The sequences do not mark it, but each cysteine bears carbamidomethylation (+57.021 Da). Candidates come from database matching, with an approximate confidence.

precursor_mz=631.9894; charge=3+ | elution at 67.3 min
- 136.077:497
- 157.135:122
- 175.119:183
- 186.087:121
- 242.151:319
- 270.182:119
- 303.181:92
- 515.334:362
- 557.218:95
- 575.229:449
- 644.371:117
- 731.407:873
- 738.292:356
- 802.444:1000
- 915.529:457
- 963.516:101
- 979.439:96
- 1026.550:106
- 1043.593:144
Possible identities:
* CAGSQAYLQLASEVIQR	99%
PTMs: only the fixed ones | Formula: C80H132N24O27S | Matched intensity: 92% | Cleavages seen: 10 of 16 | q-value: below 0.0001 | Protein: Chromosome partitioning protein ParA (parA, Q57AJ9) | Species: Brucella abortus | Order taken from the database: C1-A6, V14-I15
Annotated peaks: 136.077 (imm Y), 175.119 (y1), 242.151 (int(LQ)), 303.181 (y2), 515.334 (y4), 557.218 (b6-H2O), 575.229 (b6), 644.371 (y5), 731.407 (y6), 738.292 (b7), 802.444 (y7), 915.529 (y8), 979.439 (b9), 1026.550 (y9-NH3), 1043.593 (y9)

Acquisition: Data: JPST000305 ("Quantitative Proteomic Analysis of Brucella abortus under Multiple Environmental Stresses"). Sampled organism(s): Brucella abortus. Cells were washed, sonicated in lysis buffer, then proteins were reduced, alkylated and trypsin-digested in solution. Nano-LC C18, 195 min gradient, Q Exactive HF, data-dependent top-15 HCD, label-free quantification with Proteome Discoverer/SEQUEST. Sample conditions: strain: 104-M; material: cells. Digested with trypsin.